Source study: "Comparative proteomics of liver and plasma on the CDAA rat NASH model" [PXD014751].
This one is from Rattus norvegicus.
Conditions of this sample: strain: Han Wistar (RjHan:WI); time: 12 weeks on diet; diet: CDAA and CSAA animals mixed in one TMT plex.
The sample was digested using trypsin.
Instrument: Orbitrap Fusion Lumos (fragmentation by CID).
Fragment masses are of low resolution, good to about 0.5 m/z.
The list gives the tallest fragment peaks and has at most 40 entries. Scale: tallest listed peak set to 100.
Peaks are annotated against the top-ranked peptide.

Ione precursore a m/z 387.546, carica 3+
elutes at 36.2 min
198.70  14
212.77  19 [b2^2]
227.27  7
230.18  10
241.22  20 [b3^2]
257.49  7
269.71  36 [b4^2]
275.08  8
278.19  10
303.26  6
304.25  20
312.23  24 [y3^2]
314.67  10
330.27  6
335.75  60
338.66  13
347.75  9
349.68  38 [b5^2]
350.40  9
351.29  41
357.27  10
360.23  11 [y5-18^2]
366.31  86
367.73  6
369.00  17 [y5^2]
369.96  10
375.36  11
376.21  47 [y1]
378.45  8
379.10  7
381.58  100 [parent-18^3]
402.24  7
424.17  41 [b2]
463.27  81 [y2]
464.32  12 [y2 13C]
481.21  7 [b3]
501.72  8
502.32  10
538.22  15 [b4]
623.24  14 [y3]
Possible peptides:
1. (+229.16)-GHGGC(+57.02)SK(+229.16) (95%)
Modified residues: a TMT 6/10/11-plex tag on the N-terminus, carbamidomethylation on C5 and a TMT 6/10/11-plex tag on K7 | Chemical formula: C42[13C]8H83N13[15N]2O14S | Intensity explained: 55% | Backbone bonds with an ion: 5 of 6 | Protein: Stabilin 1 (Stab1, D3ZWH1) | Stretches of unproven order: G1-H2